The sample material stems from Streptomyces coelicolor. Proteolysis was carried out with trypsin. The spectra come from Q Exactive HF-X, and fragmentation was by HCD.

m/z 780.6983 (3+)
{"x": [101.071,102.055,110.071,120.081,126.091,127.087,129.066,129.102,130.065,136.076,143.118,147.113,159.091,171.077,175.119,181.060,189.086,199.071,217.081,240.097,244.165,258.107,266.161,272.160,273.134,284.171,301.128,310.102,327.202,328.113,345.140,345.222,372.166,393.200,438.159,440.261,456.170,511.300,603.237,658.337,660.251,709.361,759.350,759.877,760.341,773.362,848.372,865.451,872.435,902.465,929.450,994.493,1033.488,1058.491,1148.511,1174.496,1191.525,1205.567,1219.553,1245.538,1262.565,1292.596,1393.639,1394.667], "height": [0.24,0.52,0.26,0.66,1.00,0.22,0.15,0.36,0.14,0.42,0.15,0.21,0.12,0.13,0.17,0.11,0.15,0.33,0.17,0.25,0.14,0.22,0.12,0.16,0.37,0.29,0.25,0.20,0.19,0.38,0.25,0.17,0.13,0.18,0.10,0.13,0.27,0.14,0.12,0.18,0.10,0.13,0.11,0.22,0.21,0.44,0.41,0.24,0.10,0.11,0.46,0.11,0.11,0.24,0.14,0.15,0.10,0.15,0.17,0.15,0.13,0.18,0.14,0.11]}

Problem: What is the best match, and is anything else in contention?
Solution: ESEQFGVK[Acetyl]TSFEGVDM[Oxidation]AGVHK
Estimated confidence: 99%

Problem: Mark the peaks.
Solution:
| m/z | ion |
|---|---|
| 101.071 | Q immonium |
| 102.055 | a1 |
| 110.071 | H immonium |
| 120.081 | F immonium |
| 126.091 | K(ac)-NH3 immonium |
| 129.102 | y1-H2O |
| 143.118 | K(ac) immonium |
| 147.113 | y1 |
| 189.086 | a2 |
| 199.071 | b2-H2O |
| 217.081 | b2 |
| 266.161 | y2-H2O |
| 284.171 | y2 |
| 327.202 | int GVK[Acetyl] |
| 328.113 | b3-H2O |
| 345.140 | int SEQ |
| 440.261 | y4 |
| 456.170 | b4-H2O |
| 511.300 | y5 |
| 603.237 | b5-H2O |
| 658.337 | y6 |
| 709.361 | y7-CH4SO |
| 773.362 | y7 |
| 865.451 | y9-CH4SO |
| 872.435 | y8 |
| 929.450 | y9 |
| 994.493 | y10-CH4SO |
| 1058.491 | y10 |
| 1205.567 | y11 |
| 1292.596 | y12 |
| 1393.639 | y13 |

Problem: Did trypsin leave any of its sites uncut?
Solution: Missed sites: 0.

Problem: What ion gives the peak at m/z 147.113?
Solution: m/z 147.113 is identified as y1, representing the last residue (K), charge 1+.

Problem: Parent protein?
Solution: Dihydrolipoyl dehydrogenase (pdhL, Q9S2Q6), residues 93 to 113.

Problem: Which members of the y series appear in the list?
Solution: y1, y2, y4, y5, y6, y7, y8, y9, y10, y11, y12 and y13.